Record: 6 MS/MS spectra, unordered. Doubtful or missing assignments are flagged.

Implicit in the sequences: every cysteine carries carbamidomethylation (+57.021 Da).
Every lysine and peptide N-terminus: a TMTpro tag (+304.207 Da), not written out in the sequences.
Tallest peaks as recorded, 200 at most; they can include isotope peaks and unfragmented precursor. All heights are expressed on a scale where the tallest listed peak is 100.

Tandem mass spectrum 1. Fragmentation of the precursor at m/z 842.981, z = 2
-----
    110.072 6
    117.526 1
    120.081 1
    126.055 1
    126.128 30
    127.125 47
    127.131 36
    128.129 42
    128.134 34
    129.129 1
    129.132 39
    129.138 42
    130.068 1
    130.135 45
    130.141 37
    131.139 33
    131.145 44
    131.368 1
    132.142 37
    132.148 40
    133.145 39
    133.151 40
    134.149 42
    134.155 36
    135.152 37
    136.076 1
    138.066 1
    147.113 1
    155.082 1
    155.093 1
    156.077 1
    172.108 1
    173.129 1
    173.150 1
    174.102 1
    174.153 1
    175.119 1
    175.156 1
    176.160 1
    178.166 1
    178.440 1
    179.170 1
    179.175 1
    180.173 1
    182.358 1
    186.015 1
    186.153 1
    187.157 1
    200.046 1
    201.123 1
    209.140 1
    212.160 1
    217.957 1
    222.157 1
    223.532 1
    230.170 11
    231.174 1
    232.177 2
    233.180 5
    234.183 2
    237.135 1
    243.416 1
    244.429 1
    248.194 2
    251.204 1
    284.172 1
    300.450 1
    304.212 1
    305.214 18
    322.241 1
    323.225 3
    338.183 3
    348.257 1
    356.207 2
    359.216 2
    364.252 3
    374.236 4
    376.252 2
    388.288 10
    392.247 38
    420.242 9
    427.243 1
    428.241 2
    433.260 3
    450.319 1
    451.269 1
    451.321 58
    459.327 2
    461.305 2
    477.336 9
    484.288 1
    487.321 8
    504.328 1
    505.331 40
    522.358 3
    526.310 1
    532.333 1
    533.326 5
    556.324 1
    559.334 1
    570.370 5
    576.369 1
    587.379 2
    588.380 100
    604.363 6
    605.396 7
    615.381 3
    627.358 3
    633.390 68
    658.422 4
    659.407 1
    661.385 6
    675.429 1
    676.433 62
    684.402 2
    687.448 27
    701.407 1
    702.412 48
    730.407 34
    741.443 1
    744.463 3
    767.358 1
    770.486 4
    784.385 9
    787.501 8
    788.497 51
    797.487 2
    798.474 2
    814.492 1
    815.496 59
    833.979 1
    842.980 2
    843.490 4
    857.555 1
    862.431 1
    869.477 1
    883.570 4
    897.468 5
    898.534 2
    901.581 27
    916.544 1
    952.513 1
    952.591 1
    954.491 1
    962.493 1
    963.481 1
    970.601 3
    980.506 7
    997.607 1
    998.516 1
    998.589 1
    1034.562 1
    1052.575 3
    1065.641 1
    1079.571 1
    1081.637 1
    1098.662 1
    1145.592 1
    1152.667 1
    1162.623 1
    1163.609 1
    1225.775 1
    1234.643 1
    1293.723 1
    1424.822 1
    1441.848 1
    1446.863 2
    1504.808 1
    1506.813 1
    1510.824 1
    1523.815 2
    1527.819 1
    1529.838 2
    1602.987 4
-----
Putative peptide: unidentified

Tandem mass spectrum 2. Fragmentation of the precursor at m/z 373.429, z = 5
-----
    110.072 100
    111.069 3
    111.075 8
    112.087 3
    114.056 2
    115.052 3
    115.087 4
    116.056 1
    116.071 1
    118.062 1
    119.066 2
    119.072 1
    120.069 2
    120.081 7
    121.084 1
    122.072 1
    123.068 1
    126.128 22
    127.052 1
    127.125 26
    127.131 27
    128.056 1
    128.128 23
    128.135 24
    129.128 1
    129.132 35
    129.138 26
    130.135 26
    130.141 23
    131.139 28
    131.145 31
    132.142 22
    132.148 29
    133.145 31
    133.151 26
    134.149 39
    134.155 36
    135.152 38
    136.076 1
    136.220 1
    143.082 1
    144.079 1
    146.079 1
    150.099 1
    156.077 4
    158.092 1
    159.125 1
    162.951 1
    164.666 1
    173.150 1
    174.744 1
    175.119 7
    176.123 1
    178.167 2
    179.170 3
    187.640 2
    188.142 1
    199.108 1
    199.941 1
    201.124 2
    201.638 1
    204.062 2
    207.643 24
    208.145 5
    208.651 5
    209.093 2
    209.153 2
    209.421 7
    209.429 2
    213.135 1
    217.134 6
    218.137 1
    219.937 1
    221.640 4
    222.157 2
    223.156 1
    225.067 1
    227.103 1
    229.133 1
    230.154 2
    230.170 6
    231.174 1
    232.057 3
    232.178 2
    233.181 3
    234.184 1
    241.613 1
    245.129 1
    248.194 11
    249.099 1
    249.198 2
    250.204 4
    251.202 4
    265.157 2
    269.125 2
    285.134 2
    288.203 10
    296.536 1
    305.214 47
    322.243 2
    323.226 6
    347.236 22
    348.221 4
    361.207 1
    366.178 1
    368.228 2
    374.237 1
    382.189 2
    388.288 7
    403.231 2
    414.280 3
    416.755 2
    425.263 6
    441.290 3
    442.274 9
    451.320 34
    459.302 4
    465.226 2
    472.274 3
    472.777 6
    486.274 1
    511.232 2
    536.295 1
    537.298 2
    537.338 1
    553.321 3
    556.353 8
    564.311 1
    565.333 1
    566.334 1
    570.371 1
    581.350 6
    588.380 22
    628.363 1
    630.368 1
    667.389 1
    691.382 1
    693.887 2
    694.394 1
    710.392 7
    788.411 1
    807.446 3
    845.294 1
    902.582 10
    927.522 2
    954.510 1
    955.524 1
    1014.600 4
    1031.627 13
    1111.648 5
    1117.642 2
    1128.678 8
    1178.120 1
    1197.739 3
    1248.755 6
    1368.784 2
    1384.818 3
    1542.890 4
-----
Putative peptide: unknown

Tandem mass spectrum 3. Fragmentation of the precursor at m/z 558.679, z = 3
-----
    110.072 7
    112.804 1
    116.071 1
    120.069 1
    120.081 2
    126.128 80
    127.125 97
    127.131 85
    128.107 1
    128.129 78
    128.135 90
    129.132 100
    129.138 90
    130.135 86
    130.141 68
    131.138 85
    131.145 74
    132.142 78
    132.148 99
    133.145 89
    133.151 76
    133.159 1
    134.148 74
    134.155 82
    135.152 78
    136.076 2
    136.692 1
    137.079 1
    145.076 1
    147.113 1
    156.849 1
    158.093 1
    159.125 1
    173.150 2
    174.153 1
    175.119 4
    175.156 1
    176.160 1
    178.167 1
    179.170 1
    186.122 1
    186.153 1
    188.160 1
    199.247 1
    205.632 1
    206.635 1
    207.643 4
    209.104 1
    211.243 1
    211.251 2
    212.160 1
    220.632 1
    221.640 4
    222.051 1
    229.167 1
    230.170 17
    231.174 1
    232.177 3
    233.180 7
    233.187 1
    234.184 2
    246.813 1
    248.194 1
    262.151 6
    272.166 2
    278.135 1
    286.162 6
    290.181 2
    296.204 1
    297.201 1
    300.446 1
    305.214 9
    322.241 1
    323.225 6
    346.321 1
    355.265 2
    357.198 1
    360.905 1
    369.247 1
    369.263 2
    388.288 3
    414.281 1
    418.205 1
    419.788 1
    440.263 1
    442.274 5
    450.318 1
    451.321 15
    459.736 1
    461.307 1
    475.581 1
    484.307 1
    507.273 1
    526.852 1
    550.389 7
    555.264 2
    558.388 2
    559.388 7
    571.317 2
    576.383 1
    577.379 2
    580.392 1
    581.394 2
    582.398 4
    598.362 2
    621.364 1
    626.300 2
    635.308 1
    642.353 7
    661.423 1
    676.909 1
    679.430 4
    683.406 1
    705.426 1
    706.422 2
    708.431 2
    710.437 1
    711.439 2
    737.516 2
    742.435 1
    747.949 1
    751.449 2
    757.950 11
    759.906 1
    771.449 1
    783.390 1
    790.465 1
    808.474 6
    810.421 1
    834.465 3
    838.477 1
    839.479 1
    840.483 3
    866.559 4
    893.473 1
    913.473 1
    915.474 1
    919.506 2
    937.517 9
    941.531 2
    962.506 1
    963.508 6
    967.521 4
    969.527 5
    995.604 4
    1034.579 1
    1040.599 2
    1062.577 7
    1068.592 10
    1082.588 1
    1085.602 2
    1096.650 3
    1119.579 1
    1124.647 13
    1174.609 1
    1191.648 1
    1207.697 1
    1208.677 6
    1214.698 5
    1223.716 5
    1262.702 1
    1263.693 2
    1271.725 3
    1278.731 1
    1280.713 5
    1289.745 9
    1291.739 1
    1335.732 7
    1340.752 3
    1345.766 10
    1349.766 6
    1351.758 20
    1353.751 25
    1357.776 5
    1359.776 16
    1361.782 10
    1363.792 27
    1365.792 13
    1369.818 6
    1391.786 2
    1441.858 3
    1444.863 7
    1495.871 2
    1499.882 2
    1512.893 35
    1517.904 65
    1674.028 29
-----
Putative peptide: no confident match

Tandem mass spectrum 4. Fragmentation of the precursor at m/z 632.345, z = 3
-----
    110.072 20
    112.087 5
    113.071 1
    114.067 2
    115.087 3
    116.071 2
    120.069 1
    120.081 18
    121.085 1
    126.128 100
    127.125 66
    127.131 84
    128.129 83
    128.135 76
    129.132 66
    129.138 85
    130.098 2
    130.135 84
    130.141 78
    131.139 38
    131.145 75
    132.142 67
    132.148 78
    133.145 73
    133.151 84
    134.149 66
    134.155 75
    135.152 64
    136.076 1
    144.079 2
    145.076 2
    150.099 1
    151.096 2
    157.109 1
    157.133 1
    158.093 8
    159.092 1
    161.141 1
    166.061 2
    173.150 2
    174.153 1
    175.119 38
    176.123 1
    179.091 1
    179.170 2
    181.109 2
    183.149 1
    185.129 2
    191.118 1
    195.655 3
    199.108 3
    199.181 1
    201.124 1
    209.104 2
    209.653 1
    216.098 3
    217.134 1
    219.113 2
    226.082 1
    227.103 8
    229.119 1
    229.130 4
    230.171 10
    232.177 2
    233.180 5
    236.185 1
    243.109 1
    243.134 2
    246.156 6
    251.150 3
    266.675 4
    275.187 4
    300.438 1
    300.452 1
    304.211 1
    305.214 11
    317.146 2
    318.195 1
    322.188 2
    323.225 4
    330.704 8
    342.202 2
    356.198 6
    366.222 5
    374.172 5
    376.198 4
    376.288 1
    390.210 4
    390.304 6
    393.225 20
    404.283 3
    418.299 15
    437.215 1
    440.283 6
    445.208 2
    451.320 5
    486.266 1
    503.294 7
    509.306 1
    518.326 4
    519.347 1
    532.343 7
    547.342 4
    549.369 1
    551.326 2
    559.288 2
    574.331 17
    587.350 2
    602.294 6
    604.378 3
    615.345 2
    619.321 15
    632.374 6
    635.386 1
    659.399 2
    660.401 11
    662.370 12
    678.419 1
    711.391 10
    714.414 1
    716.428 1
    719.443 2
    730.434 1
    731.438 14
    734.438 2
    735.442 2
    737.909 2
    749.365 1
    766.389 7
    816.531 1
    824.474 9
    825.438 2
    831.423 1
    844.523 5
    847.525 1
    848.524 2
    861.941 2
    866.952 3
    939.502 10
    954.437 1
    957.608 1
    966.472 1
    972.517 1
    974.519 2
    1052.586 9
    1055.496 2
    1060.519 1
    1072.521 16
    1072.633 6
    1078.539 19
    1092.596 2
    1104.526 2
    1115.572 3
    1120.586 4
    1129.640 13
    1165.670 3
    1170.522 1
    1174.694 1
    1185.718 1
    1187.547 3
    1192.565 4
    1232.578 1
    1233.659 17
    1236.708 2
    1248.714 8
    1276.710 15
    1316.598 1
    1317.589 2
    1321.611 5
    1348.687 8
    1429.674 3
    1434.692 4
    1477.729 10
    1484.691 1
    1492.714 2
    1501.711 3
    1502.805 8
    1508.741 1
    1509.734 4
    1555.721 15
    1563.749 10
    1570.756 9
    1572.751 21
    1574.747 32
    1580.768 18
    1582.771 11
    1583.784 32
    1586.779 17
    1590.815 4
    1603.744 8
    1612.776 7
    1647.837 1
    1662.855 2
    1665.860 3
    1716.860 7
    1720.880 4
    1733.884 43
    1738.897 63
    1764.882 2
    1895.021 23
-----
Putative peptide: unidentified

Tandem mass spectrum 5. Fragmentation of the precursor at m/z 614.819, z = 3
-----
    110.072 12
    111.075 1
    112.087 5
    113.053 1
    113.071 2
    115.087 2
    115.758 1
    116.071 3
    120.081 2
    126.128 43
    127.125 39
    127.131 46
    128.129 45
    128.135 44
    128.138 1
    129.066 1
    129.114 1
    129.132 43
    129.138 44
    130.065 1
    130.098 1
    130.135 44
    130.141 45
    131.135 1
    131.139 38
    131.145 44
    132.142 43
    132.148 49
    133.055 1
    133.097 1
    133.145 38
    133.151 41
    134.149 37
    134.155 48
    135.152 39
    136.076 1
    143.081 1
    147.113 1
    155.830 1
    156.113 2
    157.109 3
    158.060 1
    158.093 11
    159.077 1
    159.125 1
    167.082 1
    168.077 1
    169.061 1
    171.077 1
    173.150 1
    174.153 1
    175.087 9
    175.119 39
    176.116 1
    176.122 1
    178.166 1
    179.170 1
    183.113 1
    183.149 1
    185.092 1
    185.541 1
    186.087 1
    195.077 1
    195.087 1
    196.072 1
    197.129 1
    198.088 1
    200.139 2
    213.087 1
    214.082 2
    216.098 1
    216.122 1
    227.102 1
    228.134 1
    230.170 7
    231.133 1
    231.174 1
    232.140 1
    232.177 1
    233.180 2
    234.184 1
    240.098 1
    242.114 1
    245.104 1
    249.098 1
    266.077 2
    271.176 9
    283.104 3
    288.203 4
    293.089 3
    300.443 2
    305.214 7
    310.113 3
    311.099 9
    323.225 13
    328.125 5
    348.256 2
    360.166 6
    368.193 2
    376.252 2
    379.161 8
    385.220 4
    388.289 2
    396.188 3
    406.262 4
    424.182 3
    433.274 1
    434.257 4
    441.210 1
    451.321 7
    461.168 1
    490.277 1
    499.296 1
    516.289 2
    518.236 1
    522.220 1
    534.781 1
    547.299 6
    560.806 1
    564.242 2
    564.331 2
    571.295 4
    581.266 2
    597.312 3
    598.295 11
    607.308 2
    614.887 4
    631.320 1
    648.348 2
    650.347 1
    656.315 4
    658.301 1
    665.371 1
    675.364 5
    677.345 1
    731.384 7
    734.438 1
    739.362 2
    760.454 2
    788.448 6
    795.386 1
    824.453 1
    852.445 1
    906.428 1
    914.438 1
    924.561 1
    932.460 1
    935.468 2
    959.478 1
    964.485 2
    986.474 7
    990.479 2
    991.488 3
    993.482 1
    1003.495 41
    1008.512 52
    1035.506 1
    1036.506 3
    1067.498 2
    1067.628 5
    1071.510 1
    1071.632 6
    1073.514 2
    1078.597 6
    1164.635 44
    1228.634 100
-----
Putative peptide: not identified

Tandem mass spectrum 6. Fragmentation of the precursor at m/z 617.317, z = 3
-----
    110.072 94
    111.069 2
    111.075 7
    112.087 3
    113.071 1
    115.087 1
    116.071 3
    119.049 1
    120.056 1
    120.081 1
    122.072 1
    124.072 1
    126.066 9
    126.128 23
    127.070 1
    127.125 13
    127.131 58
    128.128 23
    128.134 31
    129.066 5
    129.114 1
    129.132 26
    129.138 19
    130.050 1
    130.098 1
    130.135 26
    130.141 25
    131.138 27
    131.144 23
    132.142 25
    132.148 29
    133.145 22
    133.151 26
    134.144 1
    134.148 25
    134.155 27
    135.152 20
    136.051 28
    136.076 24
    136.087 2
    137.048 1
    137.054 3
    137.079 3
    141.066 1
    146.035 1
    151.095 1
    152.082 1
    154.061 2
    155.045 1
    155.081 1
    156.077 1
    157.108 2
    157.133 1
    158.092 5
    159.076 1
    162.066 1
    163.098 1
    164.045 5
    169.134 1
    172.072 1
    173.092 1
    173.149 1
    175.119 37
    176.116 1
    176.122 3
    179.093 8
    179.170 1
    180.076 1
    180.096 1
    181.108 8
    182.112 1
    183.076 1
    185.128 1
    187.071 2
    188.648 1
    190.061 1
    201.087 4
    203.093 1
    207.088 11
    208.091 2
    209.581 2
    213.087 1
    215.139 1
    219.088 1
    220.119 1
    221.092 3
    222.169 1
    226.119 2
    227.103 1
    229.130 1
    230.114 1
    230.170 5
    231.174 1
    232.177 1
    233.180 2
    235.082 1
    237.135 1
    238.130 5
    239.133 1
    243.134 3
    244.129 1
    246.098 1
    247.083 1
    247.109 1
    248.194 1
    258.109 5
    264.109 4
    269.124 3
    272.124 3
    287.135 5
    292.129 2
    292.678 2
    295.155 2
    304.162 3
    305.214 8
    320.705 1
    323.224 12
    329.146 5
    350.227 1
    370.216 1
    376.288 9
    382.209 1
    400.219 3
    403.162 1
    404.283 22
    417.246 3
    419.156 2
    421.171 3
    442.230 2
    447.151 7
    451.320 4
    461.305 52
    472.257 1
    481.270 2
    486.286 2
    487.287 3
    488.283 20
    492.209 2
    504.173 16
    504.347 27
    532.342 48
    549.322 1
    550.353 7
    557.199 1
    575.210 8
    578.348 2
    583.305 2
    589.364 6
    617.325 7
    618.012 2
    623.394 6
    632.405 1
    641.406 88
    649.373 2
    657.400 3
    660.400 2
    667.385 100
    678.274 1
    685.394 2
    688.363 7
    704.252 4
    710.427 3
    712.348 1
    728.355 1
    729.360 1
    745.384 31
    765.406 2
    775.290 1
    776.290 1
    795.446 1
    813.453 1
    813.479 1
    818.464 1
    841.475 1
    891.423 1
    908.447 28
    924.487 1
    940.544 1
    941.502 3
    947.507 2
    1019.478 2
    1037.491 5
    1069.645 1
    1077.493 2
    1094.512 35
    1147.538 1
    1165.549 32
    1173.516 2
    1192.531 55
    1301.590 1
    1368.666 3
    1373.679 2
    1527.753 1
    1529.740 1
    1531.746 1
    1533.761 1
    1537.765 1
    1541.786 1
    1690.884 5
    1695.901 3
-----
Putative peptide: none found

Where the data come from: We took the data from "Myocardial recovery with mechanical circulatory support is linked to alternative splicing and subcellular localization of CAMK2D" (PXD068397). Species: Homo sapiens. The study seeks molecular signatures of myocardial recovery (reverse remodeling) after left ventricular assist device support in heart failure. Paired pre- and post-LVAD myocardial samples from responders and non-responders, plus non-failing control hearts, were profiled by RNA-seq and TMT proteomics and phosphoproteomics, with follow-up in rodent cardiomyocytes and engineered heart tissues. Digestion was done with trypsin. Instrument for these spectra: Q Exactive HF-X. Fragment peaks have been charge-reduced to 1+ wherever their charge could be determined.